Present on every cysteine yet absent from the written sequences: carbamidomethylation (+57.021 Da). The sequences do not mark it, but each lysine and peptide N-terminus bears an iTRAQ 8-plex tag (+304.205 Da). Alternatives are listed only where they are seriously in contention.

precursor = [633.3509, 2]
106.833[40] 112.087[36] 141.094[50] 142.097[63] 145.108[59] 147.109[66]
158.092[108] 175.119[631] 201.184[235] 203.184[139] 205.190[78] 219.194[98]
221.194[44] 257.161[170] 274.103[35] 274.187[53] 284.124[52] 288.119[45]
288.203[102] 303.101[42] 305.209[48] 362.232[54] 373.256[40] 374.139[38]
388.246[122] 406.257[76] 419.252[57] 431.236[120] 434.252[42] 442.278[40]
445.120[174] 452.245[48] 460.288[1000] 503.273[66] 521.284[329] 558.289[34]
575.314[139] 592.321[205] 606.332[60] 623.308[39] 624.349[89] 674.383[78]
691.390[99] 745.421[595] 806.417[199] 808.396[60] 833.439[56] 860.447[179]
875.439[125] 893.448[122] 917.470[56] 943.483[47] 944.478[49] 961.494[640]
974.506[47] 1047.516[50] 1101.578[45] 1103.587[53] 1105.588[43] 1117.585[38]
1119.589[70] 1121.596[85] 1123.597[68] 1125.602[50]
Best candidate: TDAVDSVVR, 99%
Matched intensity: 58%; Bonds covered: 8 of 8; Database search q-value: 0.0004; Neutral mass: 1264.687 Da
Peaks accounted for: 112.087 imm. R-17; 158.092 y1-17; 175.119 y1; 257.161 y2-17; 274.187 y2; 305.209 cleaved tag; 373.256 y3; 406.257 b1; 442.278 y4-18; 460.288 y4; 503.273 b2-18; 521.284 b2; 558.289 y5-17; 575.314 y5; 592.321 b3; 624.349 p-18^2; 674.383 y6; 691.390 b4; 745.421 y7; 806.417 b5; 860.447 y8; 875.439 b6-18; 893.448 b6; 974.506 b7-18

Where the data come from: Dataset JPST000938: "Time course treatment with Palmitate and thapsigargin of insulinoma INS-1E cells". Organism: Rattus rattus. The sample: material: INS-1E insulinoma cells; strain: INS-1E. The sample was digested using trypsin. The mass spectrometer used was LTQ Orbitrap Velos, with HCD as the fragmentation method.